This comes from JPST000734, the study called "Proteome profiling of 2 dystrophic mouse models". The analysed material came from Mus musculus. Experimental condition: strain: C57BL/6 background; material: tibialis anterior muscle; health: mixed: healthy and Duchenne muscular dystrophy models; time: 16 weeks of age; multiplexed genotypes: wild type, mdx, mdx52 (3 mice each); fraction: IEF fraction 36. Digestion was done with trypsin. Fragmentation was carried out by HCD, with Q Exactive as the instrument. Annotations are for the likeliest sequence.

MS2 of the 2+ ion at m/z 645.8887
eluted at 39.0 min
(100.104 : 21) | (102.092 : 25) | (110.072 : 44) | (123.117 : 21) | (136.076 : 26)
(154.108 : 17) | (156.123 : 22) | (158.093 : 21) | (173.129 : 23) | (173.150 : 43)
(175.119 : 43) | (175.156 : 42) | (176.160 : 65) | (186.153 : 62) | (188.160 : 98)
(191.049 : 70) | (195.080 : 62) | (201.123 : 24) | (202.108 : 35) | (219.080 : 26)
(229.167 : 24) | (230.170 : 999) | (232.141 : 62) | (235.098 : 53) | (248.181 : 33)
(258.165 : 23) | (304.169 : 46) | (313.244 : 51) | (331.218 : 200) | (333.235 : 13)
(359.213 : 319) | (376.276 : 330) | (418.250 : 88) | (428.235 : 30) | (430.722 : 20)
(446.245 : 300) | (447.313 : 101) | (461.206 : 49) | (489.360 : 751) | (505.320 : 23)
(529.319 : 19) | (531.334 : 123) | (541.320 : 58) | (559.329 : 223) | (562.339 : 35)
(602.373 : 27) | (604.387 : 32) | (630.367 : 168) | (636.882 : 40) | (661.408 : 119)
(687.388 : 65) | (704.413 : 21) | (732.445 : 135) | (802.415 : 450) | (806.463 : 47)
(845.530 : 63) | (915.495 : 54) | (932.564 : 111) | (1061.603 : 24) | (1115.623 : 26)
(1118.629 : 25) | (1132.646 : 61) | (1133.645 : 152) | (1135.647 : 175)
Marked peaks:
- y1 +K[+229.1629], 376.28
- y2 +L, 489.36
- y3 +D, 604.39
- y4 +G, 661.41
- y5 +A, 732.45
- y6 +L, 845.53
- y7 +S, 932.56
- b1 +[+229.1629]-E, 359.21
- b2 +S, 446.25
- b3 +L, 559.33
- b4 +A, 630.37
- b5 +G, 687.39
- b6 +D, 802.42
- b7 +L, 915.50
- b2-H2O, 428.24
- b3-H2O, 541.32
- a1, 331.22
- a2, 418.25
- a3, 531.33
- a4, 602.37
- precursor-H2O^2, 636.88
- internal-SL-CO, 173.13
- internal-SL, 201.12
- whole tag, 230.17
Ranked matches: {"[+229.1629]-ESLAGDLK[+229.1629]": "secure"}
Molecular formula: C51[13C]8H101N11[15N]2O18
Calculated monoisotopic mass: 1289.7597 Da
Mass error: +2.5 ppm
Backbone bonds with an ion: 7 of 7
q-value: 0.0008
Source protein: WD repeat, SAM and U-box domain-containing protein 1 (Wdsub1, Q9D0I6)
Protein positions: 367-374
Species: Mus musculus
Residues whose order the peaks leave open: none